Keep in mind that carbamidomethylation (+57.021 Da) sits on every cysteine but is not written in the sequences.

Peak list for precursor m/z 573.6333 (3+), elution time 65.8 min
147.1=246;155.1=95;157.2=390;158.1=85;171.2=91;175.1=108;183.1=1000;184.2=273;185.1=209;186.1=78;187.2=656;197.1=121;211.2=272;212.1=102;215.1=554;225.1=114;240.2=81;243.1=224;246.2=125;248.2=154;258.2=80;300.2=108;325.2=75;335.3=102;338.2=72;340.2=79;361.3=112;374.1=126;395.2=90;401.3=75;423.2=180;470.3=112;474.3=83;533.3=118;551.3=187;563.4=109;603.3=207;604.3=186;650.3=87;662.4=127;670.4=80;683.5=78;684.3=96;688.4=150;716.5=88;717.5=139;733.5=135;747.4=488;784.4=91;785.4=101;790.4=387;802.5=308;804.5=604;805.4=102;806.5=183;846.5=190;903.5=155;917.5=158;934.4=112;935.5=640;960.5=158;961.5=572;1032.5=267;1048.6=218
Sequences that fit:
* TLEKDTNIGPVQFEK | secure
PTMs: none
Precursor mass error: -6.2 ppm
Protein match: ADF-H domain-containing protein (AB1Y20_016788, A0AB34IB35)
Organism: Prymnesium parvum
Order taken from the database: T1-L2, E3-N7, F13-E14
Explained peaks: a2 (187.2); y7 (804.5); b2 (215.1); y6 (747.4); b7 (802.5); y1 (147.1); y4 (551.3); y3 (423.2); y8 (917.5); b6 or y12^2+ (688.4); b2-H2O (197.1); y7 M+1 (805.4); b7-H2O (784.4); y5 (650.3); b6-H2O (670.4); y2-H2O (258.2)

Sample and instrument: Source species: Prymnesium parvum. The sample: strain: 12B1; material: lyophilized cell pellet; extract: tryptic peptides (urea/SDS lysate). Proteins were subjected to digestion with trypsin. The measurements used Orbitrap Fusion as the mass spectrometer and HCD for fragmentation. The fragment scans are low resolution (about ±0.5 m/z).